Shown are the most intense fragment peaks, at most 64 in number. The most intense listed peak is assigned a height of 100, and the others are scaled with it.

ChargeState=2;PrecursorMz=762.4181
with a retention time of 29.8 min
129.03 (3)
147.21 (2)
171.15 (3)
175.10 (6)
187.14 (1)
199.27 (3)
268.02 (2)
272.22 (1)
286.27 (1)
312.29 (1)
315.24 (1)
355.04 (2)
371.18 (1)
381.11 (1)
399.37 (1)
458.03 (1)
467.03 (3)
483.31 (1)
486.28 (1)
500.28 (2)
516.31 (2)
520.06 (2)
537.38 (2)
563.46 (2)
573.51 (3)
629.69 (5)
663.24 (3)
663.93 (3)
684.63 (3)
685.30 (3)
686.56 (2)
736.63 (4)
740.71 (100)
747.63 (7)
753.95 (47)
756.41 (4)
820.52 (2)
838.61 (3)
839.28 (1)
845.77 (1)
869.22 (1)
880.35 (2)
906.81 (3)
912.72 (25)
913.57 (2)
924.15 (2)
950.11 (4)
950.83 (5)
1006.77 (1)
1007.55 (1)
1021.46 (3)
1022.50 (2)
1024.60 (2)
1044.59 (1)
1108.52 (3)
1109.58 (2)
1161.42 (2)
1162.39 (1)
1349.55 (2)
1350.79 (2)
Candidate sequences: {"TPSISPVRVSPNNR": 0.99}
Chemical formula: C64H110N22O21
Calculated mass: 1522.8216 Da
Matched intensity: 6%
Bonds covered: 4 of 13
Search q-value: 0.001
Observed mass: 1522.822 Da
Annotation:
- 171.15: a2
- 175.10: y1
- 199.27: b2
- 520.06: y9++
- 686.56: y6
- 838.61: b8

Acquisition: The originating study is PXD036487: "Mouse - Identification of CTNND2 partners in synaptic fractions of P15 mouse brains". Organism: Mus musculus. The study seeks binding partners of the synaptic protein CTNND2 (delta-catenin) in developing synapses. Synaptic membrane fractions from postnatal day 15 mouse brains were immunoprecipitated with an anti-CTNND2 antibody or control rabbit IgG, and the bound proteins were identified by LC-MS/MS. Brain subcellular fractionation gave CHAPS-solubilised synaptic membranes; co-IP used anti-CTNND2 or IgG cross-linked to protein G magnetic beads; on-bead trypsin/LysC digestion; C18 StageTip desalting; LC-MS/MS on an Orbitrap Fusion. Enzyme: trypsin. Recorded with HCD fragmentation (instrument: Orbitrap Fusion). Fragment m/z values are accurate only to about 0.5.